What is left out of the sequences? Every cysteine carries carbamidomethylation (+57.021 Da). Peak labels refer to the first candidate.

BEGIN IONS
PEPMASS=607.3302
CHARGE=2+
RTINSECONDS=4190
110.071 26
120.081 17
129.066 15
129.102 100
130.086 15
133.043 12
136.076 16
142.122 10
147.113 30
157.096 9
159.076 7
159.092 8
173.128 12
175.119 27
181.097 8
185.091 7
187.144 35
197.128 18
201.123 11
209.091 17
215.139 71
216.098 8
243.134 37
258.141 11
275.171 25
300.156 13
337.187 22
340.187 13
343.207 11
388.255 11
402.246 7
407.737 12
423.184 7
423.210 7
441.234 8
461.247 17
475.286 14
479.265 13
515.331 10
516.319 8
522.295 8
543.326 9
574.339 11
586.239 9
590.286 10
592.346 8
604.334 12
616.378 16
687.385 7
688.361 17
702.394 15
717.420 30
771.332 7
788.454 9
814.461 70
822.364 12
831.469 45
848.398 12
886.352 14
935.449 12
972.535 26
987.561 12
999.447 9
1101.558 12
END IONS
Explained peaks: {"y1+": 175.119, "b2-H2O+": 209.091, "y3+": 402.246, "y4+": 515.331, "y5+": 616.378, "y6+": 717.420, "y7+": 831.469, "y9+": 987.561}
Proposed sequence: EPGVNTTLQVR
Probability correct: 0.90
Calculated mass: 1212.6463 Da; Error: -0.3 ppm; Intensity explained: 15%; Backbone bonds with an ion: 7 of 10; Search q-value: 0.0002; Protein match: Calcium uptake protein 2, mitochondrial (Micu2, Q8CD10); Location: 224-234; Protein's organism: Mus musculus; Order taken from the database: E1-P2, G3-V4, Q9-V10

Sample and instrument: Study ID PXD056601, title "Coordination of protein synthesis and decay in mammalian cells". The sample analysed here came from Mus musculus. Enzyme: trypsin. Precursors were fragmented using HCD; instrument: Orbitrap Exploris 480.